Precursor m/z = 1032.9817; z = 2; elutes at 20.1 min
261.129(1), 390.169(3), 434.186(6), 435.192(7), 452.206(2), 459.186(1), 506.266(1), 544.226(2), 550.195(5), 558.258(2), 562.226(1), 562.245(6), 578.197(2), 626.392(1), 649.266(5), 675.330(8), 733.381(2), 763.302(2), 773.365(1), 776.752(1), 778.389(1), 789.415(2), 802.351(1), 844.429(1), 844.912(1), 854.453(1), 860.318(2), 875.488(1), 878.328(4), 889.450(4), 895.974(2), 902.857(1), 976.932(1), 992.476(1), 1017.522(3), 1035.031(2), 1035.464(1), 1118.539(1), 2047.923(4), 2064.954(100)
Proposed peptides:
1) LM(ox)EC(cam)VNDAVQTLLQGDDK (very high, 99%)
Modifications: oxidation on M2 and carbamidomethylation on C4
Elemental formula: C84H141N23O33S2
Calculated monoisotopic mass: 2063.9504 Da
Backbone bonds with an ion: 11 of 17
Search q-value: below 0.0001
Protein match: Chromatin structure-remodeling complex protein RSC8 (RSC8, P43609)
Position in protein: 389-406
Observed mass: 2063.949 Da
Ions assigned: 2064.954 [parent] | 675.330 [y6] | 562.245 [y5] | 434.186 [y4] | 649.266 [b5] | 550.195 [b4] | 878.328 [b7] | 889.450 [y8] | 390.169 [b3] | 1017.522 [y9] | 860.318 [b7-H2O] | 544.226 [y5-H2O] | 763.302 [b6] | 261.129 [b2]

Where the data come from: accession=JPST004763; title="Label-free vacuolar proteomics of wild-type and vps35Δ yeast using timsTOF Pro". The sample was obtained from Saccharomyces cerevisiae. Sample details: strain: BY4741; material: isolated vacuoles; genotype: vps35 deletion; time: stationary phase. Proteins were subjected to digestion with trypsin. For these measurements the instrument was timsTOF Pro.